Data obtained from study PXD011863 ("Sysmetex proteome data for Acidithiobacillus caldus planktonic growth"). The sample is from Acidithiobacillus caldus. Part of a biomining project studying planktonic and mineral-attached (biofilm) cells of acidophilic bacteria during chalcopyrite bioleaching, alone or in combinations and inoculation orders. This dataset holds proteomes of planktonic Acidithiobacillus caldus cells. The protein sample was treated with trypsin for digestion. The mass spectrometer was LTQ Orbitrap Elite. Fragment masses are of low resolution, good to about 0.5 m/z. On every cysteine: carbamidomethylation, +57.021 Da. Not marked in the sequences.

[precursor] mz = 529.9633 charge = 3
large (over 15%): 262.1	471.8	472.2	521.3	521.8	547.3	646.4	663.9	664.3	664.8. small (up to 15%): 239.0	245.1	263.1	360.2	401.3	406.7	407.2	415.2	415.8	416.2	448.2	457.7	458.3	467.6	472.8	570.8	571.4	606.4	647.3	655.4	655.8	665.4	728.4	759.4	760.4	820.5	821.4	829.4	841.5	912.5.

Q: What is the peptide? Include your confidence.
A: KRPFYHIVVADSR - high, 99%

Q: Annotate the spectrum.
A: 262.1 y_2 | 448.2 y_4 | 547.3 y_5 | 646.4 y_6 | 759.4 y_7 | 829.4 b_6 | 415.2 b_6(2+) | 471.8 b_7(2+) | 570.8 b_9(2+) | 606.4 b_10(2+) | 663.9 b_11(2+) | 521.3 b_8(2+) or y_9-H2O(2+) | 647.3 y_6 13C | 760.4 y_7 13C

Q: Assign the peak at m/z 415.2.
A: Peak at m/z 415.2, assigned b_6(2+): the first 6 residues (KRPFYH), charge 2+.

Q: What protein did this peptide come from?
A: Small ribosomal subunit protein bS16 (rpsP, A0A1E7YRU7), residues 13 to 25.

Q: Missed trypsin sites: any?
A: Cleavage did not occur after K1; the total is 1.